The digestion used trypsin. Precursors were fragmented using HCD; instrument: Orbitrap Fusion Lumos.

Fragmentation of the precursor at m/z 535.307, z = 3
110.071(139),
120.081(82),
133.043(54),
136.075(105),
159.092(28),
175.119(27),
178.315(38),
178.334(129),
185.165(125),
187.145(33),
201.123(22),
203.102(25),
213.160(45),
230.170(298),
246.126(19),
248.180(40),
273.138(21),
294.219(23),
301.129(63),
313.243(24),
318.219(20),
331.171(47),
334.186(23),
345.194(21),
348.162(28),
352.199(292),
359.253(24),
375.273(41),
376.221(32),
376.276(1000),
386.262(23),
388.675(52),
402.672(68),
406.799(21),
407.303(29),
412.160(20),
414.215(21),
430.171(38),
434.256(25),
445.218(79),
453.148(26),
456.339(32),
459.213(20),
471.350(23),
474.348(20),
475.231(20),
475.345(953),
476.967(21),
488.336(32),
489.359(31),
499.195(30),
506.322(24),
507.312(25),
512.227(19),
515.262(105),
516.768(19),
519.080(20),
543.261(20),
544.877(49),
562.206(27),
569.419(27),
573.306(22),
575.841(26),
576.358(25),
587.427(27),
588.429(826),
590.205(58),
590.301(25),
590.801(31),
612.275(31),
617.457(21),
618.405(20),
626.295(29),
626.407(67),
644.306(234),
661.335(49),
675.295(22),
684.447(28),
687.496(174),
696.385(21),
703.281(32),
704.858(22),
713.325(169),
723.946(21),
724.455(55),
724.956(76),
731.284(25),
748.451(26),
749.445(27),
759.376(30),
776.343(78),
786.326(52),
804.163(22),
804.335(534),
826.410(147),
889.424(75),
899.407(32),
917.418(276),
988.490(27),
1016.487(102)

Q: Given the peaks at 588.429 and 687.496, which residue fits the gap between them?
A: Delta = 99.067; match: valine (V) (residue mass 99.068).

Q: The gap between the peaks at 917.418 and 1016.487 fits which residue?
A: The gap comes to 99.069. The residue that fits is valine (V), residue mass 99.068.

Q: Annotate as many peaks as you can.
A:
m/z 376.276: y1+ +K[+229.1629]
m/z 475.345: y2+ +V
m/z 588.429: y3+ +L
m/z 687.496: y4+ +V
m/z 352.199: b3+ +TLH
m/z 515.262: b4+ +Y
m/z 644.306: b5+ +E
m/z 804.335: b6+ +C[+57.0215]
m/z 402.672: b6++
m/z 917.418: b7+ +I
m/z 459.213: b7++
m/z 1016.487: b8+ +V
m/z 359.253: y1-NH3+
m/z 334.186: b3-H2O+
m/z 626.295: b5-H2O+
m/z 786.326: b6-H2O+
m/z 899.407: b7-H2O+
m/z 187.145: a2+
m/z 776.343: a6+
m/z 889.424: a7+
m/z 988.490: a8+
m/z 185.165: internal IV-CO
m/z 213.160: internal IV
m/z 301.129: internal HY
m/z 412.160: internal HYE-H2O
m/z 414.215: internal LHY
m/z 430.171: internal HYE
m/z 453.148: internal YEC[+57.0215]
m/z 590.205: internal HYEC[+57.0215]
m/z 110.071: H immonium
m/z 133.043: C(cam) immonium
m/z 136.075: Y immonium
m/z 230.170: whole tag

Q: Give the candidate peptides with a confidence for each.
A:
1. TLHYEC[+57.0215]IVLVK[+229.1629] (very high)